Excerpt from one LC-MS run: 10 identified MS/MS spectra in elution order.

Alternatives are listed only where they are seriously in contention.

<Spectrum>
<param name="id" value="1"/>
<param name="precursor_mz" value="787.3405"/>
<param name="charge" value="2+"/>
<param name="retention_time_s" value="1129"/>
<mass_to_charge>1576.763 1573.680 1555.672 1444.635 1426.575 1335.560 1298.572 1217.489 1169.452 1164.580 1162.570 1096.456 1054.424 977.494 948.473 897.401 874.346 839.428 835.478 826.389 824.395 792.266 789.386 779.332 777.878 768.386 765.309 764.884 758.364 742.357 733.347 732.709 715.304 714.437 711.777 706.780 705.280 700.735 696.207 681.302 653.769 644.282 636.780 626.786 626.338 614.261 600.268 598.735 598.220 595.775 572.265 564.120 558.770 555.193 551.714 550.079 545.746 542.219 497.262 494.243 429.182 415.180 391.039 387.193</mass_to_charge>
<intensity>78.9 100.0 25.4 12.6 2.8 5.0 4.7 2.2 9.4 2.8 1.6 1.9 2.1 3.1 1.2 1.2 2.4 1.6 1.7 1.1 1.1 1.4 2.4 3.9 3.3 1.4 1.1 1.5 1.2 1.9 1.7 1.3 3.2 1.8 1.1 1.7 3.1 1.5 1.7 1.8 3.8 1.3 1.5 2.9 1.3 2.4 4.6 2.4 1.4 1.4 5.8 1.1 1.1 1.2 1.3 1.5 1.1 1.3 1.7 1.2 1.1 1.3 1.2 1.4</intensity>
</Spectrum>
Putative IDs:
1) EFKDAC[Carbamidomethyl]NHYFDK [90%]
Calculated monoisotopic mass: 1572.6667 Da | Intensity explained: 39% | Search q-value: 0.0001
Ions assigned: 572.265 -> y4, 705.280 -> b11-18^2, 1054.424 -> y8, 1169.452 -> y9, 1444.635 -> y11, 1573.680 -> prec

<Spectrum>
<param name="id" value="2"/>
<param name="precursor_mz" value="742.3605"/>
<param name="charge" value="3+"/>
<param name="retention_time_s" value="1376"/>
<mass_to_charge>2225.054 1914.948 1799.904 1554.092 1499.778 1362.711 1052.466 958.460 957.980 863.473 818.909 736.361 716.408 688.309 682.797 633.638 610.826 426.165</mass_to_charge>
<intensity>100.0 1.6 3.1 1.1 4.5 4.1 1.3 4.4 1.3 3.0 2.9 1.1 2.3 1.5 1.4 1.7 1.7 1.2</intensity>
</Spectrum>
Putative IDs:
1) YFDYHHAANDKFDAINKR [90%]
Calculated monoisotopic mass: 2224.0450 Da | Intensity explained: 92% | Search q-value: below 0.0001
Ions assigned: 426.165 -> b3, 610.826 -> y10^2, 716.408 -> y6, 736.361 -> prec-18^3, 818.909 -> y14^2, 863.473 -> y7, 957.980 -> y16^2, 1362.711 -> y12, 1499.778 -> y13, 1799.904 -> y15, 1914.948 -> y16, 2225.054 -> prec

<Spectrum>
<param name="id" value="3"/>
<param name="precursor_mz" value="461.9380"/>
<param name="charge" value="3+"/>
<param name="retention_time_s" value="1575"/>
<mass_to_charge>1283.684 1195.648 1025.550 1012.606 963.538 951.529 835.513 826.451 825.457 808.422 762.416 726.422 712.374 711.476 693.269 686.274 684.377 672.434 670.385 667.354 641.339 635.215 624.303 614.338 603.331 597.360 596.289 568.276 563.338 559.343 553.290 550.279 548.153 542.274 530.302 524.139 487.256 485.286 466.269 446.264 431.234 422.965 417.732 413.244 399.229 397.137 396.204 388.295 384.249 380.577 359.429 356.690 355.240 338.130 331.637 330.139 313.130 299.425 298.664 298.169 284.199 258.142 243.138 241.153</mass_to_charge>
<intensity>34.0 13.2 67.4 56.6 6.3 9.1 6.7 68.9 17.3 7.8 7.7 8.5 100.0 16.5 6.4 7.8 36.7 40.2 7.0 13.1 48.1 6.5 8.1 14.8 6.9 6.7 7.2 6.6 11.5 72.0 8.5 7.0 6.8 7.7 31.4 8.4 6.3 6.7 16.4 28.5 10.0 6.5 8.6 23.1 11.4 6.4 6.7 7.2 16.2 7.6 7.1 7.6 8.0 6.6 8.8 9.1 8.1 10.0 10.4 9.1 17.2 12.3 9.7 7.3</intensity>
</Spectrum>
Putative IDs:
1) VRQEQALLGIEK [90%]
Calculated monoisotopic mass: 1382.7882 Da | Intensity explained: 37% | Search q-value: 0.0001 | Source protein: Cell division protein FtsZ (ftsZ, A0A1J7CQR7) | Location: 151-162
Ions assigned: 258.142 -> y2-18, 284.199 -> int LLG, 356.690 -> b6^2, 446.264 -> y4, 559.343 -> y5, 624.303 -> b5-17, 641.339 -> b5, 672.434 -> y6, 684.377 -> a6, 712.374 -> b6, 808.422 -> b7-17, 825.457 -> b7

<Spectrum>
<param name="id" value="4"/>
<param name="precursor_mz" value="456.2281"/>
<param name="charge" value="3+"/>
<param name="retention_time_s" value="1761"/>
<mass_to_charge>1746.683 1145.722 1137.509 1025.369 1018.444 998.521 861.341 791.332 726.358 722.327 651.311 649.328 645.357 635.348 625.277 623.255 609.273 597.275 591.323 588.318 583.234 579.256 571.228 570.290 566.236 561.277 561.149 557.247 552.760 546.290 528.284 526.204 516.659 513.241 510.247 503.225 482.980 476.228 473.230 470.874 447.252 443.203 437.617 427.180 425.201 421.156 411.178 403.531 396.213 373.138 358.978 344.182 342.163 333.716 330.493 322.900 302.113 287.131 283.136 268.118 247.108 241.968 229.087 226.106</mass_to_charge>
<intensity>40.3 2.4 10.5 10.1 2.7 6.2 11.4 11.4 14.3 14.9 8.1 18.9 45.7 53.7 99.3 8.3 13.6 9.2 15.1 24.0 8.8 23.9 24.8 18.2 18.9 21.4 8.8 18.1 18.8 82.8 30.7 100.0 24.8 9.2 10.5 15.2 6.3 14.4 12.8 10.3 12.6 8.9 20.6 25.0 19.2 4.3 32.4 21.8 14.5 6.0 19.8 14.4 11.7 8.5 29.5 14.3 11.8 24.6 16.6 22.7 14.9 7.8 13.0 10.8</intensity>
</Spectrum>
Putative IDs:
1) SHWDVPVEVGNK [90%]
Calculated monoisotopic mass: 1365.6677 Da | Intensity explained: 32% | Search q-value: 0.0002 | Source protein: Endonuclease/Exonuclease/phosphatase family protein (SAMN05444388_104172, A0A1M5MGS0) | Location: 213-224
Ions assigned: 411.178 -> b3, 526.204 -> b4, 528.284 -> y5-18, 546.290 -> y5, 597.275 -> a5, 625.277 -> b5, 645.357 -> y6, 722.327 -> b6

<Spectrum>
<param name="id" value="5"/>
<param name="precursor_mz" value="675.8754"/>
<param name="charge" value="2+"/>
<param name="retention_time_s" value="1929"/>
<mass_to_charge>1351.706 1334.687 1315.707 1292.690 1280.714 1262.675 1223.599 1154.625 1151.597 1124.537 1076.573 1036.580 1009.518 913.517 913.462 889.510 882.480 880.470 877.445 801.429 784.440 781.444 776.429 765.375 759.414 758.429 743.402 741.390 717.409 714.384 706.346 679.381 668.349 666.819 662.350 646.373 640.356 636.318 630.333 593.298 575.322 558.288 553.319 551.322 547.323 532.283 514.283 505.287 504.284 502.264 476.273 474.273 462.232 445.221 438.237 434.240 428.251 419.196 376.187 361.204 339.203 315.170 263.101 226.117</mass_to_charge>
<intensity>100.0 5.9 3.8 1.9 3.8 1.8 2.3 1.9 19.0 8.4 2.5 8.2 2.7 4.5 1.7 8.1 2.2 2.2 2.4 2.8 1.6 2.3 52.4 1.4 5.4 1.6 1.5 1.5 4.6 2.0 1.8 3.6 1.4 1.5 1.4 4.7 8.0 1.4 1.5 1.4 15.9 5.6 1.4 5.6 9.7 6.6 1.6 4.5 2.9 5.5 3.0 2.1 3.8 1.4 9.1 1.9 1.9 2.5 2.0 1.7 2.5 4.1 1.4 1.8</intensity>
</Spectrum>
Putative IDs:
1) AKDFLPQIYQK [99%]
Calculated monoisotopic mass: 1349.7343 Da | Intensity explained: 48% | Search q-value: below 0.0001
Ions assigned: 226.117 -> int PQ, 263.101 -> int DF, 315.170 -> b3, 339.203 -> int LPQ, 376.187 -> int DFL, 434.240 -> a4, 438.237 -> y3, 462.232 -> b4, 502.264 -> int PQIY, 504.284 -> int KDFL, 547.323 -> a5, 551.322 -> y4, 558.288 -> b5-17, 575.322 -> b5, 640.356 -> y10^2, 662.350 -> y5-17, 679.381 -> y5, 759.414 -> y6-17, 776.429 -> y6, 889.510 -> y7, 913.517 -> b8, 1036.580 -> y8, 1076.573 -> b9, 1151.597 -> y9, 1262.675 -> y10-17

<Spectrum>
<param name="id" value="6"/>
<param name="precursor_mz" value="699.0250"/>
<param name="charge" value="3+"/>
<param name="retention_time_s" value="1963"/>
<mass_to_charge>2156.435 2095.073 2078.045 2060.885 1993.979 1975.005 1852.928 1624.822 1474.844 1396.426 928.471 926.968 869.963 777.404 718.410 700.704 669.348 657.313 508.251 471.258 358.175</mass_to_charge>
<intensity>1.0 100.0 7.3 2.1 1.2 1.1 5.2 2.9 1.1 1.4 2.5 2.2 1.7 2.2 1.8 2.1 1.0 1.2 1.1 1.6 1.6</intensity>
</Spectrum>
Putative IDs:
1) NKDIADTKETNFLNSLSGK [90%]
Calculated monoisotopic mass: 2094.0593 Da | Intensity explained: 85% | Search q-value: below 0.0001 | Source protein: TonB-linked outer membrane protein, SusC/RagA family (SAMN05444388_11434, A0A1M5UKU0) | Location: 136-154
Ions assigned: 358.175 -> b3, 471.258 -> b4, 508.251 -> b9^2, 657.313 -> b6, 669.348 -> y12^2, 718.410 -> y7, 777.404 -> y14^2, 926.968 -> y17^2, 1624.822 -> y15, 1852.928 -> y17, 2095.073 -> prec

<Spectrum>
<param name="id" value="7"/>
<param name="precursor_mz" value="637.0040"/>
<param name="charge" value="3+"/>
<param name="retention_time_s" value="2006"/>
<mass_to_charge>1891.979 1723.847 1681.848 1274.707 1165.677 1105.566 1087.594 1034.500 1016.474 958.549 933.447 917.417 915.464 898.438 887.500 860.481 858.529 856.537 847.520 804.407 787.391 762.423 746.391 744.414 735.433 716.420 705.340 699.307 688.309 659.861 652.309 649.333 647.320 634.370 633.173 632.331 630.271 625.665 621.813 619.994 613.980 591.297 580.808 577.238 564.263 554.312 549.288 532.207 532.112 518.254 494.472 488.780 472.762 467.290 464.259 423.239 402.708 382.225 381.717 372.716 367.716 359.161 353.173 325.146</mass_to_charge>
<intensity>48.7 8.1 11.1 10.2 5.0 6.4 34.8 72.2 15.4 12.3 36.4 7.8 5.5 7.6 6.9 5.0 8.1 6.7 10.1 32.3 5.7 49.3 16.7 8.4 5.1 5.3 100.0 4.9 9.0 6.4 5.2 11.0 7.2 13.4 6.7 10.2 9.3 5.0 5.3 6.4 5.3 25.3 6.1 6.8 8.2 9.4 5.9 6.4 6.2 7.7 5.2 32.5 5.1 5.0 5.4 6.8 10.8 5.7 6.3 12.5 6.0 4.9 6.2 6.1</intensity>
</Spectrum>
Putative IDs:
1) QINHVGLITEVNSDEIK [90%]
Calculated monoisotopic mass: 1907.9953 Da | Intensity explained: 54% | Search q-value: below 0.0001 | Source protein: NlpC/P60 family protein (SAMN05444388_101515, A0A1M5GQA4) | Location: 117-133
Ions assigned: 353.173 -> y6^2, 381.717 -> b7^2, 402.708 -> y7^2, 464.259 -> int INHV, 488.780 -> b9^2, 591.297 -> y5, 649.333 -> b6, 659.861 -> b12^2, 688.309 -> y6-17, 705.340 -> y6, 744.414 -> b7-18, 762.423 -> b7, 804.407 -> y7, 933.447 -> y8, 958.549 -> b9-18, 1034.500 -> y9, 1087.594 -> b10-18

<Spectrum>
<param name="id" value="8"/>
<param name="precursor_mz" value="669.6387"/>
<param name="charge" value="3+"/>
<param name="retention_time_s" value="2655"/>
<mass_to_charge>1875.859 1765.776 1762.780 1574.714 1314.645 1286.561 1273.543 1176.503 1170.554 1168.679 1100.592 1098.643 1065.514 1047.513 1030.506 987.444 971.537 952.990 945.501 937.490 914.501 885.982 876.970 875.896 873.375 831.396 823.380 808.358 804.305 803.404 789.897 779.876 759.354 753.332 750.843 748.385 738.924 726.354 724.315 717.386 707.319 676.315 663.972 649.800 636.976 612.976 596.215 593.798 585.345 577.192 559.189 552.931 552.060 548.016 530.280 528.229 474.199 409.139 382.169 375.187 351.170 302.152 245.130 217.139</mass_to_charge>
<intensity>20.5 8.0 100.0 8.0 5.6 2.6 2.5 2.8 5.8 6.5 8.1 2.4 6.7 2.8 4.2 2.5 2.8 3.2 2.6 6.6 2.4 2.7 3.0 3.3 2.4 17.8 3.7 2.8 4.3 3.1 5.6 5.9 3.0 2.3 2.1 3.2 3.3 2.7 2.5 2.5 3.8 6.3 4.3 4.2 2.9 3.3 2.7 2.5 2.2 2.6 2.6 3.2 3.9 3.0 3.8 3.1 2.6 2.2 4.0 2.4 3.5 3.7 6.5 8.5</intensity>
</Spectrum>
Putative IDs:
1) MIGMGSDEQNLMDYFKK [99%]
Calculated monoisotopic mass: 2005.8948 Da | Intensity explained: 53% | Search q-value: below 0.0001 | Source protein: 1-acyl-sn-glycerol-3-phosphate acyltransferase (SAMN05444388_101670, A0A1M5H237) | Location: 199-215
Ions assigned: 217.139 -> a2, 245.130 -> b2, 302.152 -> b3, 474.199 -> int NLMD, 585.345 -> y4, 593.798 -> y9^2, 649.800 -> y10-17^2, 663.972 -> prec-17^3, 707.319 -> y11-17^2, 750.843 -> y12-17^2, 759.354 -> y12^2, 831.396 -> y6, 873.375 -> y15-17^2, 1176.503 -> b11, 1574.714 -> y13, 1762.780 -> y15, 1875.859 -> y16

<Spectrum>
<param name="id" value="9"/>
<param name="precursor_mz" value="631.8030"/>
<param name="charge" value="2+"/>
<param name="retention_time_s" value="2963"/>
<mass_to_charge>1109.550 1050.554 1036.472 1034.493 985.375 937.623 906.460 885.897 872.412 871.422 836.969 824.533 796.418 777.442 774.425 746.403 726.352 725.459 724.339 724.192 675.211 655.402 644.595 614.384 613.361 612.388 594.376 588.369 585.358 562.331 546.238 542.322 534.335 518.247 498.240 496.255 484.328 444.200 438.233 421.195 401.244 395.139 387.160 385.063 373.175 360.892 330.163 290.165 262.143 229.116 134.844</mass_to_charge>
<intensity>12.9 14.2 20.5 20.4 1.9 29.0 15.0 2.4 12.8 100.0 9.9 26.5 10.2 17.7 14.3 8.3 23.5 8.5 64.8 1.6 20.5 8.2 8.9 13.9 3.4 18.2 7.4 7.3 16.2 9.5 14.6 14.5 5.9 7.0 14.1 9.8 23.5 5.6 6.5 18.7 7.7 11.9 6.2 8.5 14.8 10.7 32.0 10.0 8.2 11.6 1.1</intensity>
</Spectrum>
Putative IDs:
1) DLYFDLSFDK [90%]
Calculated monoisotopic mass: 1261.5867 Da | Intensity explained: 27% | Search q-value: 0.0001
Ions assigned: 229.116 -> b2, 262.143 -> y2, 724.339 -> y6, 871.422 -> y7, 1034.493 -> y8

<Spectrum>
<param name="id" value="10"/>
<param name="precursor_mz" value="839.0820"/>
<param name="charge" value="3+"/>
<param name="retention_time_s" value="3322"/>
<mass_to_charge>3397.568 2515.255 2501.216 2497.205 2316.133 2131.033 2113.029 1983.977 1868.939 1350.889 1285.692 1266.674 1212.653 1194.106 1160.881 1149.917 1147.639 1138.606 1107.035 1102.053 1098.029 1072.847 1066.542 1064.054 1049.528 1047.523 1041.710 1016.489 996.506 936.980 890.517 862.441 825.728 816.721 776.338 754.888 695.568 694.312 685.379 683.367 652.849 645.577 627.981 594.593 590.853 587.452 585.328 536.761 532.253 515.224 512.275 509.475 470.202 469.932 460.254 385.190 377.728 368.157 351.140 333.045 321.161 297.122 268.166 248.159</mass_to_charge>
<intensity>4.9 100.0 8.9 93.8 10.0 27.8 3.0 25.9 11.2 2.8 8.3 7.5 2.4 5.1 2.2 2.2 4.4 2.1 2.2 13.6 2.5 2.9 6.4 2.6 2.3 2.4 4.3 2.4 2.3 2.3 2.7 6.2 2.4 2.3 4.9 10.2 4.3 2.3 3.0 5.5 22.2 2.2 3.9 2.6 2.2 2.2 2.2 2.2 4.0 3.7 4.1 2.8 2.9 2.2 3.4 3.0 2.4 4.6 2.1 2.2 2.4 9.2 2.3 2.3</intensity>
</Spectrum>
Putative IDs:
1) QANAFNFVDGFPEKFETLVGER [90%]
Calculated monoisotopic mass: 2514.2179 Da | Intensity explained: 28% | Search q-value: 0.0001 | Source protein: ABC transporter, permease/ATP-binding protein (SAMN05444388_11538, A0A1M6TKT4) | Location: 466-487
Ions assigned: 297.122 -> b3-17, 368.157 -> b4-17, 385.190 -> b4, 460.254 -> y4, 515.224 -> b5-17, 532.253 -> b5, 652.849 -> y11^2, 754.888 -> y13^2, 776.338 -> b7-17, 1098.029 -> b20-17^2, 1194.106 -> y21^2, 1983.977 -> y17, 2113.029 -> y18-18, 2131.033 -> y18, 2316.133 -> y20

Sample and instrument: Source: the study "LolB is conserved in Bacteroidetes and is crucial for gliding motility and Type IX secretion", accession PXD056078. The specimen is from Flavobacterium johnsoniae. Proteins were proteolysed with trypsin. Measured on timsTOF Pro.